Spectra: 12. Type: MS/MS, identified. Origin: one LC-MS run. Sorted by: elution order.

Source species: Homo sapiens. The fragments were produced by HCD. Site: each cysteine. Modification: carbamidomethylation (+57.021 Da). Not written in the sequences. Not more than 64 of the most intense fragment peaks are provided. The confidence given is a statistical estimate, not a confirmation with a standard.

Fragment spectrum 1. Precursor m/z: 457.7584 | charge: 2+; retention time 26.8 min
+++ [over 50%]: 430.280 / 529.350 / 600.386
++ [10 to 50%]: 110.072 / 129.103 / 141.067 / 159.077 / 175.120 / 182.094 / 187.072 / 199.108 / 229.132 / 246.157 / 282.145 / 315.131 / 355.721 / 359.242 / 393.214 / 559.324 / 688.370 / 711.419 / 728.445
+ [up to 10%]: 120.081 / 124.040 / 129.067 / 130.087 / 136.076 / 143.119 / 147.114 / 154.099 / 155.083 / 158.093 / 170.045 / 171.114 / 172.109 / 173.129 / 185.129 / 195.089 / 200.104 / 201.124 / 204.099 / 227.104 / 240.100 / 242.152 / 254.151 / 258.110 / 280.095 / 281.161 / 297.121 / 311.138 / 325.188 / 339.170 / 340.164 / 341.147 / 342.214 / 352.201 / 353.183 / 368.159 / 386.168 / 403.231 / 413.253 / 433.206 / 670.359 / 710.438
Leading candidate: GEQAVALAR
Confidence in the match: 99%
Peak identities: y4 (430.280), y6 (600.386), y5 (529.350), y1 (175.120), y7 (728.445), b2 (187.072), a2 (159.077), y3 (359.242), b3 (315.131), y7-NH3 (711.419), y2 (246.157), y2-NH3 (229.132), b4 (386.168), int(EQ-H2O) (240.100), y4-NH3 (413.253), y1-NH3 (158.093), int(AVA) (242.152), int(AV) (171.114), int(EQ) (258.110), y3-NH3 (342.214), b3-H2O (297.121), int(QA-CO) (172.109), int(AL) (185.129), int(QA) (200.104), int(AV-CO) (143.119), b4-H2O (368.159)

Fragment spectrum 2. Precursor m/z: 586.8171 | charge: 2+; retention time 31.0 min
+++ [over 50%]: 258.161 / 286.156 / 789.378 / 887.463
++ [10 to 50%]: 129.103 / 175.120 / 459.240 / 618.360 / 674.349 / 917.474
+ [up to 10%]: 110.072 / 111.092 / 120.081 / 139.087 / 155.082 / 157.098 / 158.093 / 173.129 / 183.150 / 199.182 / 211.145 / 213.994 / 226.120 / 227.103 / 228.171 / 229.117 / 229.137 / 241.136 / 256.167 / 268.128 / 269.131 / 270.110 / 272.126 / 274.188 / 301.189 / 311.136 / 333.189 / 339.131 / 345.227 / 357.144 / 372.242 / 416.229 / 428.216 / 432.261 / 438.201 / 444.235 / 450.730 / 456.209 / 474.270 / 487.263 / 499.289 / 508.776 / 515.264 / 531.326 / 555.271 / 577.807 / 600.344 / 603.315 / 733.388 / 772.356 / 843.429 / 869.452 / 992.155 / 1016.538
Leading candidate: GVVKDAEEAVR
Confidence in the match: 99%
Peak identities: y7 (789.378), a2 (129.103), y6 (674.349), y8 (917.474), y1 (175.120), y8^2 (459.240), y4 (474.270), y3 (345.227), b2 (157.098), b2-H2O (139.087), a3 (228.171), y9 (1016.538), y5 (603.315), y1-NH3 (158.093), y9^2 (508.776), y7-NH3 (772.356), b5 (499.289), b3 (256.167), y8-NH3^2 (450.730), y2 (274.188)

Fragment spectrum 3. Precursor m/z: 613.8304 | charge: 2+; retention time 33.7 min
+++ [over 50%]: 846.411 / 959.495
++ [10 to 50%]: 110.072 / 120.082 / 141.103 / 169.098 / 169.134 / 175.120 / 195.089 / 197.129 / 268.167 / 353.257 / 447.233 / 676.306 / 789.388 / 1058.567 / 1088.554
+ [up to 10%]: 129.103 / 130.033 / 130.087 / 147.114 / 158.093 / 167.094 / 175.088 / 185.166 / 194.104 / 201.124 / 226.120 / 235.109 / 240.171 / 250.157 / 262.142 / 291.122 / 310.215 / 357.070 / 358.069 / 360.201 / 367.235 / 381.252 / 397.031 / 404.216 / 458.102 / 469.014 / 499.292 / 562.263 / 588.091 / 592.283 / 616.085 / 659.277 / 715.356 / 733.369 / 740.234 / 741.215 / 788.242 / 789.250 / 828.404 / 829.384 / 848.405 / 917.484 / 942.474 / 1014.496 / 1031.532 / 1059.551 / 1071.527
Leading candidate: APVIGLNDSGGAR
Confidence in the match: 99%
Peak identities: y9 (846.411), y10 (959.495), y5 (447.233), b2 (169.098), b3 (268.167), y7 (676.306), a2 (141.103), int(PV-CO) (169.134), y11 (1058.567), y8 (789.388), int(PV) (197.129), y1 (175.120), a4 (353.257), y6 (562.263), int(PVI) (310.215), y9-NH3 (829.384), b4 (381.252), b3-H2O (250.157), y7-NH3 (659.277), a3 (240.171), y4 (360.201), y9-H2O (828.404), int(PVIG) (367.235), y10-NH3 (942.474), y1-NH3 (158.093)

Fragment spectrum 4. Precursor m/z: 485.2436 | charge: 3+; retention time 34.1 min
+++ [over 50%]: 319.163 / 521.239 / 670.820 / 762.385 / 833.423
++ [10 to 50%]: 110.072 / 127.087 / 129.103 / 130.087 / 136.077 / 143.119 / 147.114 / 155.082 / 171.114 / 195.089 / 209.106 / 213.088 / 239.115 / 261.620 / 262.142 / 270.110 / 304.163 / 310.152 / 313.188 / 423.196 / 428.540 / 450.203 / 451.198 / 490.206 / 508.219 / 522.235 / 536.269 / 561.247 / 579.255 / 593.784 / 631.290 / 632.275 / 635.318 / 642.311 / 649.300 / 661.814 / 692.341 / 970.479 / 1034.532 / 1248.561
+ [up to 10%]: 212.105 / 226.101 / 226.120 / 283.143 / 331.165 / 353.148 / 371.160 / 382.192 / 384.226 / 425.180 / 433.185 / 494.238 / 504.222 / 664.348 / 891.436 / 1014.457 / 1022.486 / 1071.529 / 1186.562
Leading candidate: IGPDTHAIQAMGDK
Confidence in the match: 99%
Peak identities: y8 (833.423), y5 (521.239), y7 (762.385), y3 (319.163), y13^2 (670.820), int(PDTHA) (522.235), y4 (450.203), y6-NH3 (632.275), y6 (649.300), y1 (147.114), int(TH) (239.115), y10^2 (536.269), y9 (970.479), y1-H2O (129.103), y1-NH3 (130.087), int(PD) (213.088), b2 (171.114), int(PDTH) (451.198), imm. H (110.072), b7 (692.341), int(GPD) (270.110), y12^2 (642.311), y2 (262.142), int(GP-CO) (127.087), a2 (143.119), y6-H2O (631.290), int(THA) (310.152), y11^2 (593.784), int(AIQ) (313.188), int(HA) (209.106), int(PDTHAI) (635.318), y13-H2O^2 (661.814), y12^3 (428.540), int(GP) (155.082), y10 (1071.529), int(DTHA) (425.180), a7 (664.348), int(AIQA) (384.226), y11 (1186.562), int(GPDT) (371.160)

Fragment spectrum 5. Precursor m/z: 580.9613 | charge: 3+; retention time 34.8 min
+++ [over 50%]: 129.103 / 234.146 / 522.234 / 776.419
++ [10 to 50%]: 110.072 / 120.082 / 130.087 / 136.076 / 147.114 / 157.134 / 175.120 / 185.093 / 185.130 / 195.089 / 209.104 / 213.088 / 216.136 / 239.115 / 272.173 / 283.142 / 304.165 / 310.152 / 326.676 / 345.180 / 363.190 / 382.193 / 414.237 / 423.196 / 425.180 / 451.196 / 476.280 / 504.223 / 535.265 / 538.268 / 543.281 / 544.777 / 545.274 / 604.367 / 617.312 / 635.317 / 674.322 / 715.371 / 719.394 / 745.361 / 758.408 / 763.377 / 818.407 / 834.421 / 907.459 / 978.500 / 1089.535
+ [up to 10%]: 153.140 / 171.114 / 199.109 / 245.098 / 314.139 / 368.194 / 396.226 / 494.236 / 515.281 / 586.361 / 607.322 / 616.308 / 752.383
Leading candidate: PDTHAIQAMGDKIESK
Confidence in the match: 99%
Peak identities: b5 (522.234), y1-H2O (129.103), y7 (776.419), y2 (234.146), b6 (635.317), y9 (978.500), y5 (604.367), b8 (834.421), b7^2 (382.193), b2 (213.088), y8 (907.459), y1 (147.114), int(TH) (239.115), int(THA) (310.152), y3-H2O (345.180), y10-NH3^2 (545.274), imm. H (110.072), int(AI-CO) (157.134), b4 (451.196), y10-NH3 (1089.535), y1-NH3 (130.087), b5-H2O (504.223), int(HA) (209.104), y2-H2O (216.136), int(GDKI) (414.237), b7-H2O (745.361), y7-H2O (758.408), b7 (763.377), y6 (719.394), int(AI) (185.130), y10-H2O^2 (544.777), y3 (363.190), int(DTHA) (425.180), b6-H2O (617.312), a2 (185.093), a5 (494.236), y5-H2O (586.361), b3 (314.139), a6 (607.322)

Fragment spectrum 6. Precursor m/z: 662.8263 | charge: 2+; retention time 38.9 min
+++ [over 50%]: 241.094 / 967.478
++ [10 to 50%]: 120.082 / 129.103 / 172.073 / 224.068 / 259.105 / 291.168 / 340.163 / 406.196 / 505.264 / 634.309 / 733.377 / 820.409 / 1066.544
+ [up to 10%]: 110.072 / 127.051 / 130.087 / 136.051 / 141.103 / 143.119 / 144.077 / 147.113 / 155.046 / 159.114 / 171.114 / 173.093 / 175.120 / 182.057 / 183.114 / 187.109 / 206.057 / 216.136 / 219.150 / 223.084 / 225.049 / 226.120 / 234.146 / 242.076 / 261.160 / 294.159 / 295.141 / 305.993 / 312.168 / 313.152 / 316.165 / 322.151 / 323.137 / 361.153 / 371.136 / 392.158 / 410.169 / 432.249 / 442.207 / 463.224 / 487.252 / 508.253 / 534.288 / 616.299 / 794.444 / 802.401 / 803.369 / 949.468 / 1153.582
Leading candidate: NGSVFSVEVDGSK
Confidence in the match: 99%
Peak identities: b3-H2O (241.094), y9 (967.478), y8 (820.409), y3 (291.168), b2 (172.073), y5 (505.264), y6 (634.309), b4-H2O (340.163), y7 (733.377), y10 (1066.544), y4 (406.196), b3 (259.105), imm. F (120.082), y1-H2O (129.103), b2-NH3 (155.046), int(SV-CO) (159.114), b3-NH3 (242.076), y6-H2O (616.299), y9-H2O (949.468), a2 (144.077), y1 (147.113), y8-H2O (802.401), int(SV) (187.109), y1-NH3 (130.087), y2 (234.146), y11 (1153.582), int(FSVE) (463.224), y5-H2O (487.252), y2-H2O (216.136), b8-NH3 (803.369)

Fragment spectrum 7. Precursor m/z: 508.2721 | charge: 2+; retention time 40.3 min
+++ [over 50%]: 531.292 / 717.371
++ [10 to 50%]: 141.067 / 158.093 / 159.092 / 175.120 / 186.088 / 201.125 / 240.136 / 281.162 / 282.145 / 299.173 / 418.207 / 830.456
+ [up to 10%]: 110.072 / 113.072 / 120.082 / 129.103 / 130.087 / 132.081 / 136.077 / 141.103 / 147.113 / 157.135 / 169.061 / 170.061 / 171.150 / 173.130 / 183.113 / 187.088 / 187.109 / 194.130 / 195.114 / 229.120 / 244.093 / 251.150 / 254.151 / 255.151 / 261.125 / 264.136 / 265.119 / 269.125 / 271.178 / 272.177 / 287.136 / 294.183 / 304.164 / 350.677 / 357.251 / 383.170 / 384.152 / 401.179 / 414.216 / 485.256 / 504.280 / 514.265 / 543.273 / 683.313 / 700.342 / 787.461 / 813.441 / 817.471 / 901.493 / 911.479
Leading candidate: NALWLNER
Confidence in the match: 99%
Peak identities: y5 (717.371), y4 (531.292), a2 (158.093), y6 (830.456), b3 (299.173), b2 (186.088), y1 (175.120), y3 (418.207), b3-NH3 (282.145), imm. W (159.092), b3-H2O (281.162), y3-NH3 (401.179), y5-NH3 (700.342), y4-NH3 (514.265), y2 (304.164), int(NE) (244.093), b2-NH3 (169.061), int(WLN) (414.216), y5-NH3^2 (350.677), y7 (901.493), a3 (271.178), y2-NH3 (287.136), b4 (485.256)

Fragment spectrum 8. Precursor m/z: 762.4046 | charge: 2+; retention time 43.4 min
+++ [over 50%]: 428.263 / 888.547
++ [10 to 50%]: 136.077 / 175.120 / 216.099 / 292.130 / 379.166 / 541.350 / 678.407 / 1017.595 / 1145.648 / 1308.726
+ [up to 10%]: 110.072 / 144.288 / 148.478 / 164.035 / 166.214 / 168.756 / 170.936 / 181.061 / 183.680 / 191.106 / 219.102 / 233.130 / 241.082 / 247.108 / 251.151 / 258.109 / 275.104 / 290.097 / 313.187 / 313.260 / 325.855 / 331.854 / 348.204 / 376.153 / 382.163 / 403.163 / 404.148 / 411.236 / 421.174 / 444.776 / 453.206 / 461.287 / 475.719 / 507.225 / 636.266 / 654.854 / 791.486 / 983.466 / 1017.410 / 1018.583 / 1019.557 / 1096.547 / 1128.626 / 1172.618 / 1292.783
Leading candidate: SQYQEPLHLPGVR
Confidence in the match: 99%
Peak identities: y8 (888.547), y4 (428.263), b2 (216.099), y9 (1017.595), y5 (541.350), imm. Y (136.077), y6 (678.407), y11 (1308.726), b3 (379.166), int(QY) (292.130), y10 (1145.648), y1 (175.120), y4-NH3 (411.236), int(PLH) (348.204), int(YQE) (421.174), int(PLHL) (461.287), y11^2 (654.854), y7 (791.486), b9 (1096.547), y10-NH3 (1128.626), b8 (983.466), b4 (507.225), b5 (636.266), y8^2 (444.776), int(YQE-H2O) (403.163), imm. H (110.072), int(QE) (258.109), int(LH) (251.151)

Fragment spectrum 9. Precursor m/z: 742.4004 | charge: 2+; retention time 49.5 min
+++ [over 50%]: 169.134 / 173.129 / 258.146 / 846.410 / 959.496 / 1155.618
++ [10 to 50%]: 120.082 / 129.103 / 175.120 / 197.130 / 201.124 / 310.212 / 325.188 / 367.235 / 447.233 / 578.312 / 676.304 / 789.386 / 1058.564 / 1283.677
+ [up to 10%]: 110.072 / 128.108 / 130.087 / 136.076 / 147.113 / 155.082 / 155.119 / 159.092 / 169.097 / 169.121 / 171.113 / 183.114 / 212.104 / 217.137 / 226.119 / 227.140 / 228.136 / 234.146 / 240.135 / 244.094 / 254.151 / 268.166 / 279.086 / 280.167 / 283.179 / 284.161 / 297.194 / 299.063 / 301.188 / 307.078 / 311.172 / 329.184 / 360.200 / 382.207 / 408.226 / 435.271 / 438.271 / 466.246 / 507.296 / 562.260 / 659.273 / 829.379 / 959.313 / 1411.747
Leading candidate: TVGAPVIGLNDSGGAR
Confidence in the match: 99%
Peak identities: y9 (846.410), y12 (1155.618), a2 (173.129), y10 (959.496), b3 (258.146), int(PV-CO) (169.134), y5 (447.233), int(PV) (197.130), b2 (201.124), y7 (676.304), y14 (1283.677), y8 (789.386), y1 (175.120), y12^2 (578.312), int(PVI) (310.212), y11 (1058.564), int(VGAP) (325.188), int(PVIG) (367.235), y6 (562.260), a4 (301.188), b4-H2O (311.172), b4 (329.184), b3-H2O (240.135), int(GAP) (226.119), y9-NH3 (829.379), int(APV) (268.166), int(LN) (228.136), y4 (360.200), int(AP) (169.097), b2-H2O (183.114), b6-H2O (507.296), y7-NH3 (659.273), int(IG) (171.113), b5-H2O (408.226)

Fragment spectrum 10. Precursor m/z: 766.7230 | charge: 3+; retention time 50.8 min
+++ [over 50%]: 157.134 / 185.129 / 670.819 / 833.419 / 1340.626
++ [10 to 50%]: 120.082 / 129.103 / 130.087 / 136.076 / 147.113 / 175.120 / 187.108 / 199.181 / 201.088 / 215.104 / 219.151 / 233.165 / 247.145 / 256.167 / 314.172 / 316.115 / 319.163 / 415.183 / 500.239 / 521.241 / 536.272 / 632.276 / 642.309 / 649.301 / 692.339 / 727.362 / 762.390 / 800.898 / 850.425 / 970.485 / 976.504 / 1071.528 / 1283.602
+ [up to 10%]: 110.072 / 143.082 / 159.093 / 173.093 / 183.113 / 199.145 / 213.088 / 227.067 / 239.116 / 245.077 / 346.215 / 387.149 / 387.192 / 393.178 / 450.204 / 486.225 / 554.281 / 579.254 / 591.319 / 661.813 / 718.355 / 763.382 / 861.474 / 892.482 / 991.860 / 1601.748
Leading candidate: LAAEDVVFIGPDTHAIQAMGDK
Confidence in the match: 99%
Peak identities: y13^2 (670.819), y13 (1340.626), b2 (185.129), y8 (833.419), a2 (157.134), y15^2 (800.898), int(AED) (316.115), y12 (1283.602), y7 (762.390), int(AE) (201.088), y3 (319.163), y16^2 (850.425), imm. F (120.082), int(DVV) (314.172), b3 (256.167), y14^2 (727.362), y5 (521.241), y12^2 (642.309), y10 (1071.528), y9 (970.485), int(VF-CO) (219.151), y1-H2O (129.103), int(DV) (215.104), y1 (147.113), y6 (649.301), int(AEDV) (415.183), y10^2 (536.272), int(VF) (247.145), y6-NH3 (632.276), b5 (500.239), y1-NH3 (130.087), int(DV-CO) (187.108), y4 (450.204), int(AE-CO) (173.093), int(ED) (245.077), int(TH) (239.116), imm. H (110.072), int(VVF) (346.215), int(AA) (143.082), y13-H2O^2 (661.813), int(ED-H2O) (227.067), y14-H2O^2 (718.355), int(PD) (213.088), int(VV) (199.145)

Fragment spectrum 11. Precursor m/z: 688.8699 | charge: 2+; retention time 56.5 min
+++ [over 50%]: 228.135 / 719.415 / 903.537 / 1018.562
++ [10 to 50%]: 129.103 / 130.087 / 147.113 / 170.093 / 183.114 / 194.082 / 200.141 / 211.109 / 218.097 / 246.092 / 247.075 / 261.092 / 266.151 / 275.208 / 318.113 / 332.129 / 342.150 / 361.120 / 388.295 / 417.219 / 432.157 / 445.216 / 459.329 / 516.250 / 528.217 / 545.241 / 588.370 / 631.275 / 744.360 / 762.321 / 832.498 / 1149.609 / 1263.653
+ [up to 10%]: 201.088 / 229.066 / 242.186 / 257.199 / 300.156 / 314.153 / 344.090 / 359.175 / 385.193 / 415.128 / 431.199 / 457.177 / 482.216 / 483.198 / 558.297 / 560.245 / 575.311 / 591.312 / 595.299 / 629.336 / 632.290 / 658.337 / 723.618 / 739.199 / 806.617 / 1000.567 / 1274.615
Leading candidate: LNMDAIMEAIKK
Confidence in the match: 99%
Peak identities: b2 (228.135), y6 (719.415), y9 (1018.562), y8 (903.537), y10 (1149.609), y1-H2O (129.103), b2-NH3 (211.109), y7 (832.498), int(MEA) (332.129), y2 (275.208), y4 (459.329), int(AIME) (445.216), y5 (588.370), int(MDA) (318.113), int(NM) (246.092), int(ME) (261.092), y1 (147.113), b5-NH3 (528.217), int(MD) (247.075), y3 (388.295), b3-NH3 (342.150), int(NM-CO) (218.097), y11 (1263.653), int(NMDA) (432.157), int(NMD) (361.120), y1-NH3 (130.087), b5 (545.241), a2 (200.141), int(IK) (242.186), y2-H2O (257.199), b4-NH3 (457.177), int(DAI) (300.156), y10^2 (575.311), int(MDAI) (431.199), b3 (359.175), y9-H2O (1000.567), int(EA) (201.088)

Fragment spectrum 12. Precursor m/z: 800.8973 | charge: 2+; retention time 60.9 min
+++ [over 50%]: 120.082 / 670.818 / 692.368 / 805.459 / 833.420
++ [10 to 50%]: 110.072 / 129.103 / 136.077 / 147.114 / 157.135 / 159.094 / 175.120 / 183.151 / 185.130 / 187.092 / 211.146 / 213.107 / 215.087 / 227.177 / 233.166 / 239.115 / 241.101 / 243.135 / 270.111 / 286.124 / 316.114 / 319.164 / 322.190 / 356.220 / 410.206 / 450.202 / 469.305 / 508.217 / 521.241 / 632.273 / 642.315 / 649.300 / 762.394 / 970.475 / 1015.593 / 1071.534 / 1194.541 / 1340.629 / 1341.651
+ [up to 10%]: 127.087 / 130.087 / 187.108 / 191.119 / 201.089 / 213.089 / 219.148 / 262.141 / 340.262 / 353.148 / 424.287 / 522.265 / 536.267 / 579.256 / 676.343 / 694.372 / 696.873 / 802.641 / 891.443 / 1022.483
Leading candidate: FIGPDTHAIQAMGDK
Confidence in the match: 99%
Peak identities: imm. F (120.082), y13^2 (670.818), y8 (833.420), y7 (762.394), y1-H2O (129.103), y3 (319.164), a2 (233.166), y13 (1340.629), y1 (147.114), int(HAI) (322.190), y6-NH3 (632.273), imm. H (110.072), y4 (450.202), y9 (970.475), int(GPD) (270.111), int(TH) (239.115), int(AI-CO) (157.135), y10 (1071.534), y5 (521.241), int(AI) (185.130), y12^2 (642.315), y6 (649.300), y1-NH3 (130.087), int(PD) (213.089), y10^2 (536.267), y2 (262.141)